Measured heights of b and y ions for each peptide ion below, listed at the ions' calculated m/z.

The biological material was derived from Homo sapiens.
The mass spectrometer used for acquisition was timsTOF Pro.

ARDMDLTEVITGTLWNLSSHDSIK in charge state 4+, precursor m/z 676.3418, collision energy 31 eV
343.172|250 [b3]  387.193|379 [y7^2+]  402.189|233 [b7^2+]  462.256|353 [y4]  589.240|86 [b5]  593.796|732 [y10^2+]
599.315|198 [y5]  650.338|241 [y11^2+]  686.347|284 [y6]  700.862|224 [y12^2+]  702.324|103 [b6]  702.345|319 [b13^2+]
729.373|999 [y13^2+]  773.379|95 [y7]  779.897|344 [y14^2+]  803.372|353 [b7]  836.439|172 [y15^2+]  886.463|284 [y8]
932.414|207 [b8]  950.494|422 [y17^2+]  1000.506|353 [y9]  1001.018|215 [y18^2+]  1031.483|207 [b9]  1186.585|327 [y10]
1299.669|439 [y11]

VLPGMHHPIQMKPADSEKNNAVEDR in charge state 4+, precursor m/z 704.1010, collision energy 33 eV
290.146|285 [y2]  419.188|654 [y3]  473.241|321 [y8^2+]  518.257|666 [y4]  581.278|714 [y10^2+]  589.294|238 [y5]
638.792|738 [y11^2+]  674.310|904 [y12^2+]  703.337|464 [y6]  722.837|833 [y13^2+]  817.380|999 [y7]  870.440|250 [b16^2+]
945.475|523 [y8]  1021.502|619 [y18^2+]  1090.032|274 [y19^2+]  1158.561|131 [y20^2+]  1161.549|583 [y10]  1444.666|844 [y13]

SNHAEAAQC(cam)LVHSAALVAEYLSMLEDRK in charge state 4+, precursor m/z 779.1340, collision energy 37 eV
303.214|596 [y2]  339.141|379 [b3]  396.208|81 [y6^2+]  405.180|491 [b8^2+]  410.178|298 [b4]  418.241|758 [y3]
439.724|790 [y7^2+]  485.196|177 [b9^2+]  496.266|628 [y8^2+]  539.221|467 [b5]  541.738|403 [b10^2+]  547.283|540 [y4]
577.797|459 [y9^2+]  610.258|403 [b6]  642.319|628 [y10^2+]  659.802|878 [b12^2+]  660.367|411 [y5]  681.295|637 [b7]
703.318|443 [b13^2+]  727.371|443 [y12^2+]  738.836|362 [b14^2+]  774.355|669 [b15^2+]  783.913|435 [y13^2+]  791.408|234 [y6]
809.354|500 [b8]  819.432|185 [y14^2+]  830.897|604 [b16^2+]  854.951|338 [y15^2+]  878.440|467 [y7]  880.431|999 [b17^2+]
915.949|346 [b18^2+]  966.996|322 [y17^2+]  969.384|161 [b9]  980.471|774 [b19^2+]  991.524|201 [y8]  1062.002|637 [b20^2+]
1082.468|354 [b10]  1118.544|89 [b21^2+]  1154.587|620 [y9]  1181.537|322 [b11]  1217.117|193 [y21^2+]  1283.630|338 [y10]
1453.736|105 [y12]

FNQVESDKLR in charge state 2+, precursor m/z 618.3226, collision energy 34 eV
262.119|146 [b2]  288.203|95 [y2]  390.177|470 [b3]  416.298|368 [y3]  489.246|230 [b4]  531.325|190 [y4]
618.288|87 [b5]  618.357|532 [y5]  705.320|160 [b6]  747.400|999 [y6]  846.468|357 [y7]  974.527|211 [y8]

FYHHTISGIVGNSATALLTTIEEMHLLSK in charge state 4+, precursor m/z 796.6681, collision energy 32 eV
311.139|720 [b2]  343.656|692 [b5^2+]  347.229|442 [y3]  460.313|634 [y4]  472.225|970 [b8^2+]  528.767|970 [b9^2+]
550.294|384 [y9^2+]  578.301|596 [b10^2+]  585.257|509 [b4]  597.372|269 [y5]  600.818|451 [y10^2+]  606.812|999 [b11^2+]
651.342|480 [y11^2+]  663.833|461 [b12^2+]  707.349|288 [b13^2+]  707.884|509 [y12^2+]  728.412|221 [y6]  742.868|403 [b14^2+]
764.426|211 [y13^2+]  799.389|240 [b6]  799.945|230 [y14^2+]  850.469|471 [y15^2+]  885.452|403 [b17^2+]  885.987|327 [y16^2+]
886.421|192 [b7]  929.503|413 [y17^2+]  943.442|384 [b8]  986.498|451 [y8]  986.525|106 [y18^2+]  1015.035|106 [y19^2+]
1056.526|106 [b9]  1064.570|106 [y20^2+]  1099.582|375 [y9]  1099.584|288 [b21^2+]  1155.595|96 [b10]  1193.138|490 [y23^2+]
1301.677|250 [y11]

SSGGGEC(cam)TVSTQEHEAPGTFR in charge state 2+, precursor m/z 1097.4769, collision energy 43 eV
577.309|999 [y5]  648.346|208 [y6]  835.325|520 [b9]  914.448|520 [y8]  1023.405|437 [b11]

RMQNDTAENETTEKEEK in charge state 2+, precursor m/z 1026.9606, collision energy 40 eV
405.198|749 [y3]  533.293|864 [y4]  645.277|192 [b5]  662.336|557 [y5]  946.405|423 [b8]  1060.448|999 [b9]

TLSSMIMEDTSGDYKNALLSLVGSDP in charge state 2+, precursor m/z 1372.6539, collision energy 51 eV
231.098|190 [y2]  302.171|309 [b3]  375.151|278 [y4]  389.203|396 [b4]  474.219|999 [y5]  520.244|436 [b5]
587.304|500 [y6]  633.328|682 [b6]  674.336|278 [y7]  764.368|190 [b7]  787.420|500 [y8]  893.411|373 [b8]
900.504|95 [y9]  971.541|190 [y10]  1008.438|95 [b9]  1196.517|166 [b11]  1213.679|206 [y12]  1368.566|626 [b13]
1376.742|87 [y13]

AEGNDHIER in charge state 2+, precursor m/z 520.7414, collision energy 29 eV
258.108|279 [b3]  304.162|516 [y2]  417.246|247 [y3]  554.305|752 [y4]  624.237|258 [b6]  669.331|559 [y5]
783.374|430 [y6]  840.396|999 [y7]  969.438|247 [y8]

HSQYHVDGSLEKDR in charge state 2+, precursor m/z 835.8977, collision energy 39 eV
225.098|587 [b2]  290.146|649 [y2]  353.157|649 [b3]  418.241|999 [y3]  516.220|537 [b4]  547.283|674 [y4]
653.279|999 [b5]  660.367|599 [y5]  747.400|200 [y6]  752.347|587 [b6]  804.421|300 [y7]  867.374|512 [b7]
919.448|125 [y8]  1018.516|599 [y9]  1124.512|275 [b10]  1155.575|624 [y10]  1253.555|287 [b11]  1318.639|150 [y11]
1446.697|587 [y12]  1496.676|375 [b13]

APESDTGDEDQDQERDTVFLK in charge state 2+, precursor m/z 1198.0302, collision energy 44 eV
385.172|736 [b4]  506.334|999 [y4]  607.381|403 [y5]  1135.611|175 [y9]  1260.450|350 [b12]

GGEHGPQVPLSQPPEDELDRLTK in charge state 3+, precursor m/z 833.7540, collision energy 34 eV
381.152|419 [b4]  430.206|259 [b9^2+]  438.173|749 [b5]  486.749|606 [b10^2+]  517.346|428 [y4]  530.265|303 [b11^2+]
656.841|999 [y11^2+]  663.285|490 [b7]  720.870|580 [y12^2+]  762.353|303 [b8]  764.386|357 [y13^2+]  869.455|500 [y15^2+]
874.499|455 [y7]  991.958|366 [b19^2+]  1031.544|89 [y18^2+]  1060.055|642 [y19^2+]  1187.580|98 [b12]  1215.622|580 [y10]
1312.674|303 [y11]

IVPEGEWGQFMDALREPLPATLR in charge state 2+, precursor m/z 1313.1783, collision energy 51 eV
557.341|553 [y5]  767.477|234 [y7]  811.398|999 [b7]  1236.742|563 [y11]  1389.614|287 [b12]